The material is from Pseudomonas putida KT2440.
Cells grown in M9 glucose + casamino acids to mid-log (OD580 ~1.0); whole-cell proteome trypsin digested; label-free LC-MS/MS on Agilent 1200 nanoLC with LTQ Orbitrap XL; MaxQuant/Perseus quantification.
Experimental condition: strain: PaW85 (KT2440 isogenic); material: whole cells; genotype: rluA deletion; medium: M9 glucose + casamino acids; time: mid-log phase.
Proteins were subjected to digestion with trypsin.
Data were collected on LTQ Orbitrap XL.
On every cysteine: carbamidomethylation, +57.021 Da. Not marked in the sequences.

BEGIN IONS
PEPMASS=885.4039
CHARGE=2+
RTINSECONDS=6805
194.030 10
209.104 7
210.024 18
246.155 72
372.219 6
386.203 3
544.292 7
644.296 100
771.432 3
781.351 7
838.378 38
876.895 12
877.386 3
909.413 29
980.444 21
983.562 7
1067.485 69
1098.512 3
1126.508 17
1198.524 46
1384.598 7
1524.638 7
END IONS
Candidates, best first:
1) LSANWMSAAGHPGEDAR: 99%
Modified residues: none | Chemical formula: C74H112N24O25S | Mass error: -1.1 ppm | Intensity explained: 88% | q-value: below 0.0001 | Source protein: Phosphoribosylformylglycinamidine synthase (purL, Q88P16) | Position in protein: 734-750 | Species: Pseudomonas putida | Neutral mass: 1768.793 Da
Annotated peaks: y2 at 246.155 | b4 at 386.203 | y6 at 644.296 | y7 at 781.351 | y8 at 838.378 | precursor-NH3²⁺ at 876.895 | y9 at 909.413 | y10 at 980.444 | y11 at 1067.485 | a11 at 1098.512 | b11 at 1126.508 | y12 at 1198.524 | y13 at 1384.598 | b15 at 1524.638